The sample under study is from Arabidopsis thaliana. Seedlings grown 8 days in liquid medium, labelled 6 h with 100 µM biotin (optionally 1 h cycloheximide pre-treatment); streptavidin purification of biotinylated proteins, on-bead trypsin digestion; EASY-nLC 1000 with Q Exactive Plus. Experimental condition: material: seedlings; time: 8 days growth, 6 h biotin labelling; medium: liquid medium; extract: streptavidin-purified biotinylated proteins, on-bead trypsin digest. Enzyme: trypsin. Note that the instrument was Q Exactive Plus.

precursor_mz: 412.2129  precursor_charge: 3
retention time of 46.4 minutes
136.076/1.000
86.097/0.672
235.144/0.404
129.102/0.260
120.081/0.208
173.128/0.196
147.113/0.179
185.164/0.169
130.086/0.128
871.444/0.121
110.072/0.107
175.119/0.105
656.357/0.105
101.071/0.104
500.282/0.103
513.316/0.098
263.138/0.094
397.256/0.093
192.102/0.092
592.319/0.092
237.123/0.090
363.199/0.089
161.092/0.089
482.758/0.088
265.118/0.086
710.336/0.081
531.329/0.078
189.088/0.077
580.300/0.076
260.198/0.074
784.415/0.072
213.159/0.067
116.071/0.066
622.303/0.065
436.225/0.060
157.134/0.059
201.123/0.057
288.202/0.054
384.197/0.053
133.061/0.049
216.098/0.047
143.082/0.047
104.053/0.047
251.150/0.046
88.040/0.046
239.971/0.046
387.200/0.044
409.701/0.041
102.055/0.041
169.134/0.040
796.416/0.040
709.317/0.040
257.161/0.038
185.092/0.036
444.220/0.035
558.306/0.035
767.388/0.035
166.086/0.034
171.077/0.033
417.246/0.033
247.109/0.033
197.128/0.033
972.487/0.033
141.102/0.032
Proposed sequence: VYTSQMQHLK (99%)
Mods: none
Calculated monoisotopic mass: 1233.6176 Da
Mass error: -0.6 ppm
Backbone bonds with an ion: 7 of 9
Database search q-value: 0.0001
Neutral mass: 1233.617 Da
Residues the ladder does not order: V1-Y2, M6-Q7
Annotation:
136.076/1.000 "Y immonium"
86.097/0.672 "L/I immonium"
235.144/0.404 "a2+"
129.102/0.260 "y1-H2O+"
120.081/0.208 "none"
173.128/0.196 "none"
147.113/0.179 "y1+"
185.164/0.169 "none"
130.086/0.128 "y1-NH3+"
871.444/0.121 "y7+"
110.072/0.107 "H immonium"
175.119/0.105 "none"
656.357/0.105 "y5+"
101.071/0.104 "Q immonium"
500.282/0.103 "none"
513.316/0.098 "none"
263.138/0.094 "b2+"
397.256/0.093 "y3+"
192.102/0.092 "none"
592.319/0.092 "none"
237.123/0.090 "int. YT-CO"
363.199/0.089 "none"
161.092/0.089 "int. TS-CO"
482.758/0.088 "none"
265.118/0.086 "int. YT"
710.336/0.081 "none"
531.329/0.078 "none"
189.088/0.077 "int. TS"
580.300/0.076 "none"
260.198/0.074 "y2+"
784.415/0.072 "y6+"
213.159/0.067 "none"
116.071/0.066 "none"
622.303/0.065 "none"
436.225/0.060 "y7++"
157.134/0.059 "none"
201.123/0.057 "none"
288.202/0.054 "none"
384.197/0.053 "y6-NH3++"
133.061/0.049 "none"
216.098/0.047 "int. SQ"
143.082/0.047 "none"
104.053/0.047 "M immonium"
251.150/0.046 "int. HL"
88.040/0.046 "none"
239.971/0.046 "none"
387.200/0.044 "none"
409.701/0.041 "none"
102.055/0.041 "none"
169.134/0.040 "none"
796.416/0.040 "none"
709.317/0.040 "none"
257.161/0.038 "none"
185.092/0.036 "none"
444.220/0.035 "none"
558.306/0.035 "none"
767.388/0.035 "y6-NH3+"
166.086/0.034 "none"
171.077/0.033 "int. TS-H2O"
417.246/0.033 "none"
247.109/0.033 "int. YT-H2O"
197.128/0.033 "none"
972.487/0.033 "y8+"
141.102/0.032 "none"